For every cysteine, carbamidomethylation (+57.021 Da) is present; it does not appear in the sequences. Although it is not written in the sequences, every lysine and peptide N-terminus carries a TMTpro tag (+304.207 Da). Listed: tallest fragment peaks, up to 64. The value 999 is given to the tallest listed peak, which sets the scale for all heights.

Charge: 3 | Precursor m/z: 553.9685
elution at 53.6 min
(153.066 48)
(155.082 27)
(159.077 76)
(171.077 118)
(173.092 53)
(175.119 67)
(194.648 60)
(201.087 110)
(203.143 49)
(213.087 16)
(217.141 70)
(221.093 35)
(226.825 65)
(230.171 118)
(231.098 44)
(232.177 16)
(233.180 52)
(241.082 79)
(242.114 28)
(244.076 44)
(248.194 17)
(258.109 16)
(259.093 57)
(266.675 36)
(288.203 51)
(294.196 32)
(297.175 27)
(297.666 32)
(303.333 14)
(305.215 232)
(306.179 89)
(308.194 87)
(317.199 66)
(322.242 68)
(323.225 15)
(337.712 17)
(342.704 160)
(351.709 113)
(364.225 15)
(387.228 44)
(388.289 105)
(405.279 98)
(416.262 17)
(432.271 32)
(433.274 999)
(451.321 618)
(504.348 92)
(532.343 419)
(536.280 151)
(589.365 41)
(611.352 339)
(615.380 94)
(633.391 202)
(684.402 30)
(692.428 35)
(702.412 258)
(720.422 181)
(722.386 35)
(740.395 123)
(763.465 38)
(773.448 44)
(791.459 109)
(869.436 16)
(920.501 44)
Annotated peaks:
m/z 159.077: int(SA)
m/z 173.092: int(AE-CO)
m/z 201.087: int(AE)
m/z 231.098: int(EE-CO)
m/z 241.082: int(EE-H2O)
m/z 259.093: int(EE)
m/z 297.666: y2-NH3(2+)
m/z 305.215: tag ion
m/z 306.179: y2(2+)
m/z 405.279: a1
m/z 433.274: b1
m/z 451.321: y1
m/z 504.348: a2
m/z 532.343: b2
m/z 611.352: y2
m/z 615.380: b3-H2O
m/z 633.391: b3
m/z 692.428: a4
m/z 702.412: b4-H2O
m/z 720.422: b4
m/z 722.386: y3-H2O
m/z 740.395: y3
m/z 763.465: a5
m/z 773.448: b5-H2O
m/z 791.459: b5
m/z 869.436: y4
m/z 920.501: b6
Proposed peptide: QVTSAEECK, 0.99
Modifications: only the fixed ones; Chemical formula: C57[13C]14H120N14[15N]4O24S; Calculated mass: 1658.8795 Da; Precursor error: +2.5 ppm; Intensity explained: 70%; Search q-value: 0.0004; Protein: Transportin 3 (Tnpo3, D4AAM0); Protein positions: 901-909; Organism: Rattus norvegicus; Order not shown by the fragments: none

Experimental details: The sample was obtained from Rattus norvegicus. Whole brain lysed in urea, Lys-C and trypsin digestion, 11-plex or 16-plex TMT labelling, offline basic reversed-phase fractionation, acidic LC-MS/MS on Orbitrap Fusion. Sample details: material: whole brain. The proteins underwent trypsin digestion. Data were collected with HCD fragmentation on Orbitrap Fusion.